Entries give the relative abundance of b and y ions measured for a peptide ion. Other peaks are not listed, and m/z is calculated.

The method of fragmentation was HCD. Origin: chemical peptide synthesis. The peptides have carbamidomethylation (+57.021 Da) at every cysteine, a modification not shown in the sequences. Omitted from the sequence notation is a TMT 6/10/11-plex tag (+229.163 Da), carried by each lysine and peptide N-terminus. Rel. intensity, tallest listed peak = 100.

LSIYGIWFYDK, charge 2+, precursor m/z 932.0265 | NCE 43
343.254 62 b1
376.276 93 y1
430.286 100 b2
491.303 19 y2
543.370 42 b3
654.366 21 y3
706.434 24 b4
763.455 63 b5
801.434 19 y4
876.539 20 b6
987.514 11 y5
1100.598 4 y6
1157.619 3 y7

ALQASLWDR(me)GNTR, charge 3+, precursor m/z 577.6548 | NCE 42
175.119 85 y1
276.167 14 y2
301.207 74 b1
309.178 100 y5^2
366.691 6 y6^2
390.210 9 y3
414.291 93 b2
447.231 67 y4
459.731 6 y7^2
516.273 4 y8^2
542.350 99 b3
559.789 7 y9^2
595.307 9 y10^2
613.387 71 b4
617.348 13 y5
659.337 17 y11^2
700.419 86 b5
715.879 15 y12^2
728.399 10 b11^2
778.923 14 b12^2
813.503 18 b6
1114.609 9 b8

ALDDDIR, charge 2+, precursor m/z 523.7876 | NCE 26
175.119 4 y1
288.203 100 y2
301.207 1 b1
403.230 5 y3
414.291 1 b2
518.257 6 y4
529.318 8 b3
644.345 6 b4
759.372 96 b5
872.456 3 b6

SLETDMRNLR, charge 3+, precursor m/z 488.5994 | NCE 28
175.119 10 y1
288.203 4 y2
317.202 5 b1
345.197 100 y5^2
402.246 4 y3
430.286 8 b2
453.235 5 y7^2
531.776 1 b7^2
559.329 10 b3
574.298 1 y9^2
588.798 3 b8^2
645.340 2 b9^2
660.377 3 b4
775.404 36 b5

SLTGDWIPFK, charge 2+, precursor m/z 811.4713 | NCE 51
317.202 97 b1
376.276 37 y1
430.286 34 b2
523.344 14 y2
531.334 16 b3
588.355 13 b4
620.397 19 y3
703.382 100 b5
889.462 2 b6

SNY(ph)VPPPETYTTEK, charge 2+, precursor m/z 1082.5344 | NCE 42
317.202 30 b1
376.276 43 y1
431.245 82 b2
505.318 16 y2
606.366 20 y3
647.840 9 y9^2
674.275 100 b3
707.414 20 y4
773.343 28 b4
870.477 9 y5
971.525 14 y6
1197.620 22 y8
1294.673 30 y9
1391.726 14 y10

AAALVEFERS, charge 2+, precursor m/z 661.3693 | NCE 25
262.151 32 y2
301.207 31 b1
372.244 17 b2
443.282 18 b3
538.262 56 y4
556.366 19 b4
608.848 100 b9^2
655.434 40 b5
667.305 11 y5
766.373 19 y6
784.477 70 b6
879.457 11 y7
931.545 15 b7
950.494 14 y8
1021.531 25 y9
1060.588 18 b8

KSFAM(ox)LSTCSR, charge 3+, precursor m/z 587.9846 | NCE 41
175.119 70 y1
262.151 16 y2
294.218 21 b1^2
337.734 42 b2^2
411.268 78 b3^2
422.182 24 y3
446.786 100 b4^2
520.304 32 b5^2
523.229 42 y4
576.846 10 b6^2
610.261 64 y5
620.362 7 b7^2
674.460 3 b2
723.345 50 y6
750.901 7 b9^2
821.529 11 b3
892.566 12 b4

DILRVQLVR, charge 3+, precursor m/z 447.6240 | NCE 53
175.119 51 y1
274.187 7 y2
345.197 100 b1
364.237 17 b4^2
387.271 6 y3
442.295 1 y7^2
458.281 34 b2
477.800 2 b6^2
498.837 1 y8^2
515.330 7 y4
571.365 10 b3
614.398 7 y5

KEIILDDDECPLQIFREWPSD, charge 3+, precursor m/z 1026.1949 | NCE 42
221.077 7 y2
294.218 10 b1^2
318.130 35 y3
358.739 100 b2^2
415.281 92 b3^2
471.823 62 b4^2
528.365 23 b5^2
585.879 45 b6^2
587.428 25 b1
643.392 36 b7^2
700.906 54 b8^2
716.471 40 b2
765.427 25 b9^2
789.353 13 y6
829.555 31 b3
845.442 16 b10^2
936.421 16 y7
942.639 19 b4
1049.505 13 y8
1170.750 8 b6
1177.564 13 y9
1285.777 11 b7
1290.648 10 y10
1387.700 17 y11
1400.804 12 b8

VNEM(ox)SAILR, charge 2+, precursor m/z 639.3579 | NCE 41
175.119 100 y1
288.203 11 y2
329.239 37 b1
401.287 5 y3
443.282 30 b2
472.324 30 y4
559.356 23 y5
572.324 35 b3
719.360 4 b4
806.392 7 b5
877.429 8 b6
990.513 2 b7

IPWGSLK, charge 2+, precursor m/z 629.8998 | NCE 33
343.254 100 b1
376.276 10 y1
440.307 2 b2
458.776 17 y6^2
489.360 4 y2
576.392 4 y3
626.386 2 b3
633.413 16 y4
770.440 1 b5
819.493 6 y5
916.545 78 y6

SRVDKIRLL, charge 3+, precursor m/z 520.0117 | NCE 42
132.102 14 y1
237.155 27 b2^2
245.186 18 y2
317.202 14 b1
344.203 100 b4^2
401.287 18 y3
436.318 86 y5^2
473.303 18 b2
493.832 14 y6^2
522.832 9 b5^2
543.366 14 y7^2
572.372 18 b3
579.374 45 b6^2
657.424 9 b7^2
687.399 50 b4
871.629 18 y5

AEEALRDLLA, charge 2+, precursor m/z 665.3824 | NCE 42
203.139 9 y2
301.207 17 b1
430.250 23 b2
450.261 12 b6^2
450.761 4 y8^2
507.775 56 b7^2
559.292 48 b3
564.317 13 b8^2
587.351 7 y5
620.859 11 b9^2
630.330 100 b4
700.435 10 y6
743.414 42 b5
771.472 25 y7
900.515 22 y8
1029.557 18 y9
1127.626 3 b8